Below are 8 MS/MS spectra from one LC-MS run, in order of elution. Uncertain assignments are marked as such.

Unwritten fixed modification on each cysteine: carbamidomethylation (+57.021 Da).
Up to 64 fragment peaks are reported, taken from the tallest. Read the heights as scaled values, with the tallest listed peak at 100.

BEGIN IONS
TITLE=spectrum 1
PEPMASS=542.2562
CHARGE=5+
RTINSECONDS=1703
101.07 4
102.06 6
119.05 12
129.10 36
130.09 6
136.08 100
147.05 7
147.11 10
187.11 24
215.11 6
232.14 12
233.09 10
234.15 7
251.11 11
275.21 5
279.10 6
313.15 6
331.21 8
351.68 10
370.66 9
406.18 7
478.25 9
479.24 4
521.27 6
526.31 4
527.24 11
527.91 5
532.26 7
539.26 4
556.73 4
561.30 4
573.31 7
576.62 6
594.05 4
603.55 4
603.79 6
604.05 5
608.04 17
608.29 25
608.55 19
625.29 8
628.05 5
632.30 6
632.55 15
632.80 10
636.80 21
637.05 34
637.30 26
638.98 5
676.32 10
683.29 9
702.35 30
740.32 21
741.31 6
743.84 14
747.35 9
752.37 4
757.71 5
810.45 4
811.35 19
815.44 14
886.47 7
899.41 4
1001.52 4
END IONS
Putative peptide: unassigned

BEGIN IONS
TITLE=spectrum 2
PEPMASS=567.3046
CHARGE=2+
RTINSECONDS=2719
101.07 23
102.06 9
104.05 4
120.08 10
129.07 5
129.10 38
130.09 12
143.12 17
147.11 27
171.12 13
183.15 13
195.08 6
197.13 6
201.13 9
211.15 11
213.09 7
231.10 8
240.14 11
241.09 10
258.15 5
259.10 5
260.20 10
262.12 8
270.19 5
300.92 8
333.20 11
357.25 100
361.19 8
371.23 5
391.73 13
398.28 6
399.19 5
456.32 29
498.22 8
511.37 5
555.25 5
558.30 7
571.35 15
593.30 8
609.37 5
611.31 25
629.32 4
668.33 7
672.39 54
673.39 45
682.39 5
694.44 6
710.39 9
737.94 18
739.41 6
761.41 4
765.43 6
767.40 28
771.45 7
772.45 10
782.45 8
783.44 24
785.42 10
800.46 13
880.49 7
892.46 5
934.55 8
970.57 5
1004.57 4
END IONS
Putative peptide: QLMADDSILK - tentative
Assignments: y1 +K = 147.11, y2 +L = 260.20, y7 = 761.41, y1-NH3 = 130.09, a1 = 101.07, parent-H2O++ = 558.30, immonium M = 104.05

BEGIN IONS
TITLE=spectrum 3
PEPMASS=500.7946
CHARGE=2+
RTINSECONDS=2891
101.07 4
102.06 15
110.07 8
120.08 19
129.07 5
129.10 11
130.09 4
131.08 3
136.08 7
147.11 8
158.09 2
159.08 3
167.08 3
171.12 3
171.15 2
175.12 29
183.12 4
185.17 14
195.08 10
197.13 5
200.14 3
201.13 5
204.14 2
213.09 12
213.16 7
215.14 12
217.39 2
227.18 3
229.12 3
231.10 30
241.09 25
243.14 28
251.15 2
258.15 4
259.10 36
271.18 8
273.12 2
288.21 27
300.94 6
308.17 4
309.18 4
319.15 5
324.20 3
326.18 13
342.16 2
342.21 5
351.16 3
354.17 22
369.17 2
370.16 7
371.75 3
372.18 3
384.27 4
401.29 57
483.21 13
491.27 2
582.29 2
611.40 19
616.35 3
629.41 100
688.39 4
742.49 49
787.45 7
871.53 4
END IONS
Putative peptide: EEIEVILR - fairly confident
Bonds covered: 6 of 7; Stretches of unproven order: E4-V5
Assignments: y1 +R = 175.12, y2 +L = 288.21, y3 +I = 401.29, y5 +EV = 629.41, y6 +I = 742.49, y6++ = 371.75, y7 +E = 871.53, b2 +EE = 259.10, b3 +I = 372.18, y1-NH3 = 158.09, y2-NH3 = 271.18, y3-NH3 = 384.27, y5-H2O = 611.40, b2-H2O = 241.09, b3-H2O = 354.17, b4-H2O = 483.21, b5-H2O = 582.29, a1 = 102.06, a2 = 231.10, int. VI-CO = 185.17, int. EV-CO = 201.13, int. VI = 213.16, int. EI-CO = 215.14, int. IL = 227.18, int. EV = 229.12, int. EI = 243.14, int. IEV-H2O = 324.20, int. IEV = 342.21

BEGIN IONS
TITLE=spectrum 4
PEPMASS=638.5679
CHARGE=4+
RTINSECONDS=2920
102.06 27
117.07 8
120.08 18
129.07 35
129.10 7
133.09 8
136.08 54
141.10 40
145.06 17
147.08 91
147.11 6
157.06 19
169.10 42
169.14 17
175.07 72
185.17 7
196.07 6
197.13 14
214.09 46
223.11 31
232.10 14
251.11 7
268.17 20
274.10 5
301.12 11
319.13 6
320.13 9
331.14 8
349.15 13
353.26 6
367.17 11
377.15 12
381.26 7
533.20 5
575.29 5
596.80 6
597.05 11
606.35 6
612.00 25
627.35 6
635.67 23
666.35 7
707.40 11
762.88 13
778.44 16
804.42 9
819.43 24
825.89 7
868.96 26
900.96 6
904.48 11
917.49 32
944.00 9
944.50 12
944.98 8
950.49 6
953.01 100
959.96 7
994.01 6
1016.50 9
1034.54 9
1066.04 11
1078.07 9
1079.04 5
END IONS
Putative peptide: unknown

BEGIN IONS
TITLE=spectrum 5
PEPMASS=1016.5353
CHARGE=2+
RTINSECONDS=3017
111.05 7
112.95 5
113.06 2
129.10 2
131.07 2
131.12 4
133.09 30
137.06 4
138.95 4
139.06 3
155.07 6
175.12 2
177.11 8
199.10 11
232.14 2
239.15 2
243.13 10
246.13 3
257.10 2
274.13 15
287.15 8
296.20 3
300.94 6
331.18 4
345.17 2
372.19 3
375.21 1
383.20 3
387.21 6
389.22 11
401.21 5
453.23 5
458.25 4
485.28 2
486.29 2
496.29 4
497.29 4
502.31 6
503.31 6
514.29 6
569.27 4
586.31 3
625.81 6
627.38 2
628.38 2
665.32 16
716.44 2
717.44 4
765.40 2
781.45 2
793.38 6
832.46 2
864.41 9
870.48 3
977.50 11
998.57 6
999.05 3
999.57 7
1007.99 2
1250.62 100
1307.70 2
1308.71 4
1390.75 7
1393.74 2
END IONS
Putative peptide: no reliable match

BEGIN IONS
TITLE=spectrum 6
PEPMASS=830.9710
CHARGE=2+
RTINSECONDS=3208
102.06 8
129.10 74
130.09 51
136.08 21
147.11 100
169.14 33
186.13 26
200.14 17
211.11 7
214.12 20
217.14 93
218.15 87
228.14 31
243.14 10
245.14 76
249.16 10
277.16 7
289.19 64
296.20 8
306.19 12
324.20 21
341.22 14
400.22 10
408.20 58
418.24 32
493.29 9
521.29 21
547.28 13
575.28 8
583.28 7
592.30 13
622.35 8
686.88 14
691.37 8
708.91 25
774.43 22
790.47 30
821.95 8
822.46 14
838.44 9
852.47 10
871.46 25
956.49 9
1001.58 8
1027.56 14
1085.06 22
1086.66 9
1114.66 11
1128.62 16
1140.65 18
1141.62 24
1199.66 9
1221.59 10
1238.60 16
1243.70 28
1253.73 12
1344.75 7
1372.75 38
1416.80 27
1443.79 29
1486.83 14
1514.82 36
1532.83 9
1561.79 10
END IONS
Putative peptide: no confident match

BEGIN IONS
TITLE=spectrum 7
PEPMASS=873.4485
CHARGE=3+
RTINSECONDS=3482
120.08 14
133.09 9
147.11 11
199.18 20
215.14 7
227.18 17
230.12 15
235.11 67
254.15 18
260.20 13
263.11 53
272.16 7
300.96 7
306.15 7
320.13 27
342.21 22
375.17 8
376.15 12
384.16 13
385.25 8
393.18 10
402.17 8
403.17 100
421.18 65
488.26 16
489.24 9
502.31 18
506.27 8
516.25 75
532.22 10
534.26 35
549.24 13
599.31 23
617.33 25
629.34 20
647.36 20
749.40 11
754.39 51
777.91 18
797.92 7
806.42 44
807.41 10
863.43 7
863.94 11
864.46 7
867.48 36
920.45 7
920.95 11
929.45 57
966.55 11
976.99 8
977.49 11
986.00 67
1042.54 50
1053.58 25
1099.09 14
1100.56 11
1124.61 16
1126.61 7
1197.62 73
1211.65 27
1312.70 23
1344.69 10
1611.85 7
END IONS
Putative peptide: no reliable match

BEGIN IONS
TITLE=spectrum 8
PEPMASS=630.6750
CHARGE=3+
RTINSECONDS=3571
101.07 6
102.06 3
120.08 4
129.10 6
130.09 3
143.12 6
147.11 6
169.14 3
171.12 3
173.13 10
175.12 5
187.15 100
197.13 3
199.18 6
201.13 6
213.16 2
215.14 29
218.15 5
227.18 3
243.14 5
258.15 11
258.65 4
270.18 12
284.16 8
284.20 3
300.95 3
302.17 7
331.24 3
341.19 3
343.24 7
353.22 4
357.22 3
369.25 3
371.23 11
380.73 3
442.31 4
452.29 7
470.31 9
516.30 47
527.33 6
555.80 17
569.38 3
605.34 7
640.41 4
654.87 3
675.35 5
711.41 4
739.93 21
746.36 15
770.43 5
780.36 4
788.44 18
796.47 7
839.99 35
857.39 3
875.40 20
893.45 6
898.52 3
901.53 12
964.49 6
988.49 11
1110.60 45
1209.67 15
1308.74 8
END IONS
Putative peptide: unidentified

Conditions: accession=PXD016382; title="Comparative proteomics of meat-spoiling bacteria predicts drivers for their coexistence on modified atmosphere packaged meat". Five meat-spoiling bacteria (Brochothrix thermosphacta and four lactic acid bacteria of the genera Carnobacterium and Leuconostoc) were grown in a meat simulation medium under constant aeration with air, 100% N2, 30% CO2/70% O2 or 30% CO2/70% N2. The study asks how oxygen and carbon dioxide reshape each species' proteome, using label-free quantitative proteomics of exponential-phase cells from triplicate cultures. Conditions of this sample: material: bacterial cells; medium: meat simulation medium; time: exponential growth phase. Proteins were proteolysed with trypsin. Mass spectrometer Q Exactive HF-X, fragmentation HCD.